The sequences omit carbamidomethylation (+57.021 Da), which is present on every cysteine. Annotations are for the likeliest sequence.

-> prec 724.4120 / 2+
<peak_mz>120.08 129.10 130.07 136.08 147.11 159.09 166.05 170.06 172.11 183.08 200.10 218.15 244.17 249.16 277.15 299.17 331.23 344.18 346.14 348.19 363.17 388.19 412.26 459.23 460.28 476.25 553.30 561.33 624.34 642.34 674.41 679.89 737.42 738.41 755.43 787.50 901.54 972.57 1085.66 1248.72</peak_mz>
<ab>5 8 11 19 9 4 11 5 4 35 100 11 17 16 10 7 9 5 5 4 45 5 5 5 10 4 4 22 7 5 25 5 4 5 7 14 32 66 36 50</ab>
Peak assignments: 200.10 is b2, 972.57 is y9, 1248.72 is y11, 363.17 is b3, 1085.66 is y10, 183.08 is b2-NH3, 901.54 is y8, 674.41 is y6, 561.33 is y5, 136.08 is Y immonium, 249.16 is YL-CO internal, 787.50 is y7, 218.15 is y2, 277.15 is YL internal, 460.28 is y4, 331.23 is y3, 147.11 is y1, 129.10 is y1-H2O, 299.17 is LAN internal, 346.14 is b3-NH3, 679.89 is y12-H2O²⁺, 412.26 is LANL internal, 344.18 is LTE internal, 459.23 is b4-NH3, 476.25 is b4, 348.19 is YLA internal, 172.11 is a2
Proposed peptide: AQYLANLLTEIAK [high, 99%]
Mods: none | Elemental formula: C66H110N16O20 | Calculated mass: 1446.8082 Da | Intensity explained: 86% | Species: Segatella baroniae | Measured neutral mass: 1446.809 Da

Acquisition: Sample: Segatella baroniae B14. Experimental condition: strain: B14; material: cells; medium: M2-B. Digestion: trypsin. Instrument = Q Exactive HF; fragmentation = HCD.